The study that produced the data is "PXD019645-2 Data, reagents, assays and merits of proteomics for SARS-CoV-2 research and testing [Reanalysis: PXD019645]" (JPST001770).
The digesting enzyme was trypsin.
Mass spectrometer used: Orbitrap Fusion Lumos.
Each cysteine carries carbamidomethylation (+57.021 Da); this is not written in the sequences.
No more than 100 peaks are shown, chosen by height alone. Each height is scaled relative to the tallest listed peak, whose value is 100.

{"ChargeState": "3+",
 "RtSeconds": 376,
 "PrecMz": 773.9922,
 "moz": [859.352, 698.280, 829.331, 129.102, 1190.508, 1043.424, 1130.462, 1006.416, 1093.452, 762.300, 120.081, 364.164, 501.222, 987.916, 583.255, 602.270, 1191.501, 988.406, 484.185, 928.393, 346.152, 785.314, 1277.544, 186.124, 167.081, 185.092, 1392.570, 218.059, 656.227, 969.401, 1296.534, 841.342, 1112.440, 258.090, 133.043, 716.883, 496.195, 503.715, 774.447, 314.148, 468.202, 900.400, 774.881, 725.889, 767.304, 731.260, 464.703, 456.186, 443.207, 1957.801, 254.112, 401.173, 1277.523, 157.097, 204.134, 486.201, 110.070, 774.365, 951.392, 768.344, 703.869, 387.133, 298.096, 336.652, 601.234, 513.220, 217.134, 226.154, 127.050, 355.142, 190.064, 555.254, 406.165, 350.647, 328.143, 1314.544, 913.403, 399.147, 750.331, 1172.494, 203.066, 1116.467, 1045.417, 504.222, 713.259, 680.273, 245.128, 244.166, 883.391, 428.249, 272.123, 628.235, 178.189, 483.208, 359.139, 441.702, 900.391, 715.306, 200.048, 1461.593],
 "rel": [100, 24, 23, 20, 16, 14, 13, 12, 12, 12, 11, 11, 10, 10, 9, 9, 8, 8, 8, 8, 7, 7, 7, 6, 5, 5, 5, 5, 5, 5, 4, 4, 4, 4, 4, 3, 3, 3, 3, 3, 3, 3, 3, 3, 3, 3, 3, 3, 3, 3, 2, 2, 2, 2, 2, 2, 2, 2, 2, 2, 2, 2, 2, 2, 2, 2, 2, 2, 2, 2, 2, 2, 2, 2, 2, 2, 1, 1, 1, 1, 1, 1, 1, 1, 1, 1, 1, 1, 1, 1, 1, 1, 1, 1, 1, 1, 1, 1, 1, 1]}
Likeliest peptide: CGKPPCEVDSPSFPCTHCGK
How sure: confident
Close rivals: none found
Modifications: only the fixed ones | Monoisotopic mass: 2318.9541 Da | Error: +0.3 ppm | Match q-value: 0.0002 | Observed mass: 2318.955 Da | Order not fixed by the main ion series: C1-G2, P5-C6, G19-K20
Fragment annotation: imm. H 110.070, imm. F 120.081, y1-H2O 129.102, a1 133.043, internal-SP-CO 157.097, internal-SP-H2O 167.081, internal-SP 185.092, y2-H2O 186.124, a2 190.064, b2-H2O 200.048, internal-DS 203.066, y2 204.134, internal-FP-CO 217.134, b2 218.059, internal-KP 226.154, internal-FP 245.128, internal-SPS-H2O 254.112, internal-PC 258.090, internal-SPS 272.123, internal-HC 298.096, b3-H2O 328.143, b3 346.152, b6++ 350.647, internal-PPC 355.142, internal-PCT 359.139, y3 364.164, internal-PCE 387.133, internal-CTH 399.147, b7-H2O++ 406.165, b4 443.207, b8-NH3++ 456.186, b8++ 464.703, y4-H2O 483.208, internal-PPCE 484.185, internal-PCEV 486.201, internal-PCTH 496.195, y4 501.222, y8++ 503.715, internal-PPCEV 583.255, y5 602.270, internal-PCTHC 656.227, internal-PPCEVD 698.280, y6 762.300, b7 829.331, y7-H2O 841.342, y7 859.352, a8 900.400, b8 928.393, y17++ 987.916, y8-H2O 988.406, y8 1006.416, b9 1043.424, y9 1093.452, b10-H2O 1112.440, b10 1130.462, y10-H2O 1172.494, y10 1190.508, y10 13C 1191.501, y11 1277.544, b12-H2O 1296.534, b12 1314.544, y12 1392.570, b13 1461.593, y17-NH3 1957.801